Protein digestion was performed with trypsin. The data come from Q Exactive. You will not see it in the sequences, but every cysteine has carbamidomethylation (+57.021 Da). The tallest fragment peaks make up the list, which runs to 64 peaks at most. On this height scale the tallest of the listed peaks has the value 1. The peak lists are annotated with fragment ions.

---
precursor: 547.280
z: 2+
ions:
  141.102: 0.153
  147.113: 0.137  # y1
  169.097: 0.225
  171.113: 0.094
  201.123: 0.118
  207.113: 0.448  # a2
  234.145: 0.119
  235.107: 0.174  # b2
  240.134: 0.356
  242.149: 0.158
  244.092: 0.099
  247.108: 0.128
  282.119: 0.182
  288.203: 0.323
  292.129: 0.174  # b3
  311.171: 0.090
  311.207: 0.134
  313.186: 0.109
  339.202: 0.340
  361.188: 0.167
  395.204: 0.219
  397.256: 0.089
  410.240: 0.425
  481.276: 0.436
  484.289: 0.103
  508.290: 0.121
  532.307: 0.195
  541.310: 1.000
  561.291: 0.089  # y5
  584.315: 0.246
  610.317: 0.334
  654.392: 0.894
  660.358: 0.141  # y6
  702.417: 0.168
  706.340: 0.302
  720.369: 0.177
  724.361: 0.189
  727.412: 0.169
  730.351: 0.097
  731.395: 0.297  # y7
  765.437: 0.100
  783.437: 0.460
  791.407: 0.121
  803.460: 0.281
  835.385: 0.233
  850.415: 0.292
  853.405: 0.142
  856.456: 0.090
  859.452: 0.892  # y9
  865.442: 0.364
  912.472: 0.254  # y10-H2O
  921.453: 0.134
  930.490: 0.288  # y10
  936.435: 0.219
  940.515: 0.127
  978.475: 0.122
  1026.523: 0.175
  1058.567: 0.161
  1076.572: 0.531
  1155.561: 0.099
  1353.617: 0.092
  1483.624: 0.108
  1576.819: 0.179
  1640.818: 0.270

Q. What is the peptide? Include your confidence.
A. YAGAAVDELGK 99%

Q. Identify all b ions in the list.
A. b2 and b3.

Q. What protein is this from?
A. Phosphatidylethanolamine-binding protein 1 (PEBP1, P30086), residues 29 to 39.